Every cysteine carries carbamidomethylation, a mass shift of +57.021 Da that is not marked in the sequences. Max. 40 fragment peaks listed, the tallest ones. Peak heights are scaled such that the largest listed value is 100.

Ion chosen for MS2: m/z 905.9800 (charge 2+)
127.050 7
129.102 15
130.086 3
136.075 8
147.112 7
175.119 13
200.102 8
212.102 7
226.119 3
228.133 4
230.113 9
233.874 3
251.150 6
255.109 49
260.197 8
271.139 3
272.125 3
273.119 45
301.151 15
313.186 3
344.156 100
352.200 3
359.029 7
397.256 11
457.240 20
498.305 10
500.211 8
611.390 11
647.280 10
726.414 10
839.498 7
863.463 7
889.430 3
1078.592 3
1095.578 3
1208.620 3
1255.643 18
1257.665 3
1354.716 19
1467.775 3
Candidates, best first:
  [+43.0058]-TQAIVCQQLDLTHLK, 0.99
Modifications: carbamylation on the N-terminus
Chemical formula: C77H131N23O25S
Intensity explained: 74%
Backbone bonds with an ion: 11 of 14
Protein's organism: Homo sapiens
Neutral mass: 1809.945 Da
Stretches of unproven order: T1-Q2, C6-Q8
Explained peaks:
ion	m/z
y1-H2O	129.102
y1-NH3	130.086
y1	147.112
int QA	200.102
int HL	251.150
b2-H2O	255.109
y2	260.197
b2	273.119
int QAI	313.186
b3	344.156
int LTH	352.200
y3	397.256
b4	457.240
y4	498.305
y5	611.390
y6	726.414
y7	839.498
y9-NH3	1078.592
y10	1255.643
y11	1354.716

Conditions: The biological material was derived from Homo sapiens. Sample details: material: lung tissue; clinical group: lung squamous cell carcinoma tumor; method: label-free LC-MS/MS, Q Exactive, basic reversed-phase fractionation; fraction: bRPLC fraction 12. The peptides come from proteins digested with trypsin. Frag. method: HCD.